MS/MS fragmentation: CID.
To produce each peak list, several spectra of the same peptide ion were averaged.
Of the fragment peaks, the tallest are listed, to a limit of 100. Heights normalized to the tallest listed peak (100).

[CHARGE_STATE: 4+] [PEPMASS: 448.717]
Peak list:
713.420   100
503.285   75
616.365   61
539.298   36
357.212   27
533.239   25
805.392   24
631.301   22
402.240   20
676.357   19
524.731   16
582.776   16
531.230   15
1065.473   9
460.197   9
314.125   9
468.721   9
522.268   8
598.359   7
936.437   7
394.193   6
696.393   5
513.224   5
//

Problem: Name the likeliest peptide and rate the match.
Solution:
1. TTEQAPVEMEHHNLR [0.99]

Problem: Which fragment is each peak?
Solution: {"y3+": 402.240, "y4+": 539.298, "y5+": 676.357, "y6+": 805.392, "y7+": 936.437, "y7++": 468.721, "y8+": 1065.473, "y8++": 533.239, "y9++": 582.776, "y10++": 631.301, "b4+": 460.197, "b5+": 531.230, "y4-NH3+": 522.268, "y6-H2O++": 394.193, "y8-NH3++": 524.731, "b5-H2O+": 513.224}